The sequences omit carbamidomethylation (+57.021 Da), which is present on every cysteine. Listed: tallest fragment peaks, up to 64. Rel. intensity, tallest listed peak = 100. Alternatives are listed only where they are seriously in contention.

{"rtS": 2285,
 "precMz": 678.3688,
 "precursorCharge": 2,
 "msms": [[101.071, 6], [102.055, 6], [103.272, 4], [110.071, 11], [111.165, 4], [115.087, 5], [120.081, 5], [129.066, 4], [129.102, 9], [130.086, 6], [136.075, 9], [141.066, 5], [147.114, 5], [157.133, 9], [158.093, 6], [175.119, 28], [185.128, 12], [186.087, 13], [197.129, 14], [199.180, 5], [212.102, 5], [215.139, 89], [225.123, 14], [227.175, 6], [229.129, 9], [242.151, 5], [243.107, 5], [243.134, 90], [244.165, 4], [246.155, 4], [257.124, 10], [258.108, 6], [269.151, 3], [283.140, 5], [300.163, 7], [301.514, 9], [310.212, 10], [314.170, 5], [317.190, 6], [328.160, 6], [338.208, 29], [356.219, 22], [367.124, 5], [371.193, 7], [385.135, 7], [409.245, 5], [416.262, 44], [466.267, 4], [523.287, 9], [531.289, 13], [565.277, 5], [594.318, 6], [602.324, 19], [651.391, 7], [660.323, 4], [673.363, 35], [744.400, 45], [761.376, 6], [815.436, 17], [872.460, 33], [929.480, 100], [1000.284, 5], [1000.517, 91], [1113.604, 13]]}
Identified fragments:
m/z 175.12: y1+
m/z 246.16: y2+
m/z 317.19: y3+
m/z 416.26: y4+
m/z 531.29: y5+
m/z 602.32: y6+
m/z 673.36: y7+
m/z 744.40: y8+
m/z 815.44: y9+
m/z 872.46: y10+
m/z 929.48: y11+
m/z 1000.52: y12+
m/z 1113.60: y13+
m/z 243.13: b2+
m/z 356.22: b3+
m/z 158.09: y1-NH3+
m/z 229.13: y2-NH3+
m/z 300.16: y3-NH3+
m/z 225.12: b2-H2O+
m/z 338.21: b3-H2O+
m/z 409.25: b4-H2O+
m/z 466.27: b5-H2O+
m/z 523.29: b6-H2O+
m/z 102.06: a1+
m/z 215.14: a2+
m/z 101.07: internal-AG-CO
m/z 129.07: internal-AG
m/z 157.13: internal-LA-CO
m/z 185.13: internal-LA
m/z 186.09: internal-AGG
m/z 199.18: internal-LL-CO
m/z 227.18: internal-LL
m/z 242.15: internal-LAG
m/z 257.12: internal-AGGA
m/z 258.11: internal-AAD
Proposed peptide: ELLAGGAAAADVAAR 99%
PTMs: none; Monoisotopic mass: 1354.7205 Da; Explained intensity: 82%; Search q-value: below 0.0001; Order taken from the database: E1-L2

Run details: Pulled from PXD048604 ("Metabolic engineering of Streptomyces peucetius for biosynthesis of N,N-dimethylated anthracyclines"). The sample was obtained from Streptomyces peucetius subsp. caesius. The protease here was trypsin. Instrument: Q Exactive HF; fragmentation: HCD.